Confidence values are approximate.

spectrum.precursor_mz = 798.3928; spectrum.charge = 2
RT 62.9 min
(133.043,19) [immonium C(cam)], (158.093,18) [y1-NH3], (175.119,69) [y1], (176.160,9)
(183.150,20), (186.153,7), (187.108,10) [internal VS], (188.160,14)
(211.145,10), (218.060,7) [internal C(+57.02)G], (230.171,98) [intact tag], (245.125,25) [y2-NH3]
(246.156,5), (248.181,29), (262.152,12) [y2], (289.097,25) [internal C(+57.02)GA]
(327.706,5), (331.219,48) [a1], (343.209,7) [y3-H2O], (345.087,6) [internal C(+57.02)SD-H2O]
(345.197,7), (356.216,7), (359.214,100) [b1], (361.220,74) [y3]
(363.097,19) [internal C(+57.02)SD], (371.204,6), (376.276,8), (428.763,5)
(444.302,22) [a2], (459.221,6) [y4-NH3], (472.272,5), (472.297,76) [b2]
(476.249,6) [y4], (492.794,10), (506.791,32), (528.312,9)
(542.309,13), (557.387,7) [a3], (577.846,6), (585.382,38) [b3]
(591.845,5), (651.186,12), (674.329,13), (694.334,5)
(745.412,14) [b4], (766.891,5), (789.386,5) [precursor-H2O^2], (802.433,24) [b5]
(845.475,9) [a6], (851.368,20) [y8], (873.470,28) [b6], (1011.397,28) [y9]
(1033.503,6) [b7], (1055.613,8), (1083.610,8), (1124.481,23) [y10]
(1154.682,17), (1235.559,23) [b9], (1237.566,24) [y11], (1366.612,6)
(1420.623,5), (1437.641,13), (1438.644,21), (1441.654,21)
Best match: (+229.16)-ELIC(+57.02)GAC(+57.02)SDVSR
Confidence in the match: 0.99
PTMs: a TMT 6/10/11-plex tag on the N-terminus, carbamidomethylation on C4 and carbamidomethylation on C7; Chemical formula: C61[13C]4H111N18[15N]O23S2; Theoretical neutral mass: 1594.7646 Da; Mass error: +4.0 ppm; Share of listed intensity explained: 72%; Bonds covered: 11 of 11; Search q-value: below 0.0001; Species: Mus musculus

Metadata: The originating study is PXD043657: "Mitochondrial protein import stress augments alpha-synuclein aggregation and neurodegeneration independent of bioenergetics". Biological source: Mus musculus. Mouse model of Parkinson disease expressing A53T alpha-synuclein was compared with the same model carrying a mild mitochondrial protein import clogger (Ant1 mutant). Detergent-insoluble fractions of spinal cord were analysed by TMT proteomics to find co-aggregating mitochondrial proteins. Sample details: material: spinal cord, Triton X-100 insoluble fraction; extract: 0.5% Triton X-100 insoluble fraction. Digestion enzyme: trypsin. Acquisition was done on Orbitrap Fusion Lumos.